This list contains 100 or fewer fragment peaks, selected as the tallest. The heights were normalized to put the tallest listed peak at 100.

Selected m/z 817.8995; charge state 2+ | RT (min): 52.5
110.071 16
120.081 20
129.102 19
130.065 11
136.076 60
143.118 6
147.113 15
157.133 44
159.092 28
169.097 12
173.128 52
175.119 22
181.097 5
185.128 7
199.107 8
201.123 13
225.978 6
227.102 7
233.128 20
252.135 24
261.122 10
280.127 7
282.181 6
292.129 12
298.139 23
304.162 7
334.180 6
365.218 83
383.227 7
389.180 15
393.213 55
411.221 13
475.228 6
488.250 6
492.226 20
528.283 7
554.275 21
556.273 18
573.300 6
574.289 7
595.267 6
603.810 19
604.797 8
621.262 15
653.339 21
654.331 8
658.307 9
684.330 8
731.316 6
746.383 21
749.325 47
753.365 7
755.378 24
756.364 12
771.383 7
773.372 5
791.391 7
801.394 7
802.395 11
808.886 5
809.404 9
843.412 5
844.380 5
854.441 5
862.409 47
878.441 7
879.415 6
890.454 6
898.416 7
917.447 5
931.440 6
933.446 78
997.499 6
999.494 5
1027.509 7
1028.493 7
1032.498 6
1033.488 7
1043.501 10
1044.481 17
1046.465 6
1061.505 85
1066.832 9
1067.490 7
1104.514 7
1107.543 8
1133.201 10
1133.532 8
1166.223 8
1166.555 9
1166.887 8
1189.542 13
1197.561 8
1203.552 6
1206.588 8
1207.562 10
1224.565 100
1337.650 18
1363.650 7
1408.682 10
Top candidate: EPAIYQAIQEGMER
ID confidence: firm, 99%
PTMs: none | Formula: C70H111N19O24S | Calculated monoisotopic mass: 1633.7770 Da | Precursor error: +4.5 ppm | Share of listed intensity explained: 53% | Bond coverage: 12 of 13 | Residues whose order the peaks leave open: G11-M12
Identified fragments:
* 136.08 = imm(Y)
* 157.13 = int(AI-CO)
* 169.10 = int(PA)
* 175.12 = y1
* 185.13 = int(AI)
* 199.11 = a2
* 227.10 = b2
* 280.13 = b3-H2O
* 282.18 = int(PAI)
* 292.13 = int(YQ)
* 298.14 = b3
* 304.16 = y2
* 383.23 = a4
* 393.21 = b4-H2O
* 411.22 = b4
* 492.23 = y4
* 556.27 = b5-H2O
* 573.30 = int(PAIYQ)
* 574.29 = b5
* 621.26 = y5
* 684.33 = b6-H2O
* 731.32 = y6-H2O
* 749.33 = y6
* 753.37 = y13++
* 755.38 = b7-H2O
* 756.36 = b7-NH3
* 773.37 = b7
* 808.89 = prec-H2O++
* 862.41 = y7
* 933.45 = y8
* 997.50 = b9-NH3
* 1043.50 = y9-H2O
* 1044.48 = y9-NH3
* 1061.51 = y9
* 1224.57 = y10
* 1337.65 = y11
* 1408.68 = y12

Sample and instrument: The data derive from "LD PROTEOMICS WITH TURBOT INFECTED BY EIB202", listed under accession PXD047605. Species of origin: Scophthalmus maximus. Proteolysis: trypsin. MS/MS on Q Exactive HF, fragmentation by HCD.